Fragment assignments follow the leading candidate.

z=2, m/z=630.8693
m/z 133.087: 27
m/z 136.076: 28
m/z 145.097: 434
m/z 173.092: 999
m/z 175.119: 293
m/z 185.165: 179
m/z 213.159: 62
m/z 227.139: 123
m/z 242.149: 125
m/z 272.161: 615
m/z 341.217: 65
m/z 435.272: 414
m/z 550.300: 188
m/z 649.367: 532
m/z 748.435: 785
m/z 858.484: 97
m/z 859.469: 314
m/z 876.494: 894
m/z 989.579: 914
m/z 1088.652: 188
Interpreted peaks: 175.119 y1 +R, 435.272 y3 +LF, 550.300 y4 +D, 649.367 y5 +V, 748.435 y6 +V, 876.494 y7 +Q, 989.579 y8 +L, 1088.652 y9 +V, 173.092 b2 +TA, 272.161 b3 +V, 858.484 y7-18, 859.469 y7-17, 145.097 a2, 185.165 internal VL-28, 213.159 internal VL, 242.149 internal LQ, 341.217 internal VLQ
Putative peptide: TAVLQVVDLFR (prob. 99%)
PTMs: none | Chemical formula: C58H97N15O16 | Explained intensity: 98% | Order not shown by the fragments: T1-A2, L9-F10

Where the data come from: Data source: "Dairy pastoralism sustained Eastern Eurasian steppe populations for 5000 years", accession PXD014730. Experimental condition: organism: Homo sapiens (ancient); material: dental calculus; extract: demineralized, SP3 protein extraction. The peptides result from digestion with trypsin. Mass spectrometer: Q Exactive.